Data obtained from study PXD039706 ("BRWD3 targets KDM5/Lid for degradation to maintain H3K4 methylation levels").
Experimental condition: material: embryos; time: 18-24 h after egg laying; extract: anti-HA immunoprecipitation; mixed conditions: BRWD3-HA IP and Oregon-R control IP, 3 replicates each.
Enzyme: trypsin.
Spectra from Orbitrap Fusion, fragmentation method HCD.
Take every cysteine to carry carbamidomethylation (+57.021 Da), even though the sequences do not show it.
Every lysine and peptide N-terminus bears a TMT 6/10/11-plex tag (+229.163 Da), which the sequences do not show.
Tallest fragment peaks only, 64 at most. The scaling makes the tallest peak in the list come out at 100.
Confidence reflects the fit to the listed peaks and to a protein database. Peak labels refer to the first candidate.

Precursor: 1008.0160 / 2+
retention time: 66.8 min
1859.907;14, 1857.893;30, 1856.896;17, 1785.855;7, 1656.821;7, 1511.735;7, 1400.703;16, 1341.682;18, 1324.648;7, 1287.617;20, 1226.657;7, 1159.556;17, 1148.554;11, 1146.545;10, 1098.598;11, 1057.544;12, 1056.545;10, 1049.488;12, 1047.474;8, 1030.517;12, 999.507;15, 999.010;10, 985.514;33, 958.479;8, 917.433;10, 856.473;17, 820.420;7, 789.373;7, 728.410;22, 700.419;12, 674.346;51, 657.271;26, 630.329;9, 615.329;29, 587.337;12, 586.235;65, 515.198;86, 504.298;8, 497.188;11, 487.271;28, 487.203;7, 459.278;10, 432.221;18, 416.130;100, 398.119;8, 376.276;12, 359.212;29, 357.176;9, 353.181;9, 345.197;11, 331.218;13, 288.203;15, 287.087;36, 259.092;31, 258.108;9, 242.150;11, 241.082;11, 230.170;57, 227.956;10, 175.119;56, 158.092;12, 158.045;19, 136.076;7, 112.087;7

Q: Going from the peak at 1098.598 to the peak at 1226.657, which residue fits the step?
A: For a gap of 128.059, the match is glutamine (Q), with residue mass 128.059.

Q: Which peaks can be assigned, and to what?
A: 230.170 -> whole tag, 175.119 -> y(1), 674.346 -> y(5), 985.514 -> b(6), 615.329 -> b(3), 359.212 -> b(1), 487.271 -> b(2), 728.410 -> b(4), 1287.617 -> y(10), 1341.682 -> b(9), 432.221 -> y(3), 1159.556 -> y(9), 856.473 -> b(5), 1400.703 -> y(11), 999.507 -> parent-NH3²⁺, 331.218 -> a(1), 158.092 -> y(1)-NH3, 700.419 -> a(4), 587.337 -> a(3), 1030.517 -> y(8), 1098.598 -> b(7), 242.150 -> int(QL), 459.278 -> a(2), 999.010 -> parent-H2O²⁺, 917.433 -> y(7), 258.108 -> int(QE), 357.176 -> int(IQD), 1511.735 -> y(12)-NH3, 1656.821 -> y(13), 1226.657 -> b(8), 789.373 -> y(6), 1324.648 -> b(9)-NH3, 112.087 -> R-NH3 immonium

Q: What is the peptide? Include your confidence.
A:
#1 EQQLQEIQDLEQER (99%)

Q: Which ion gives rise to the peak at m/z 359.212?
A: The ion b(1) gives the peak at m/z 359.212; it corresponds to the first residue (E), charge 1+.

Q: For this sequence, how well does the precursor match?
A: Theoretical m/z 1008.0158; mass error +0.2 ppm.

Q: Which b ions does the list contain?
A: b1, b2, b3, b4, b5, b6, b7, b8 and b9.

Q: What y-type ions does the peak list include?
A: y1, y3, y5, y6, y7, y8, y9, y10, y11 and y13.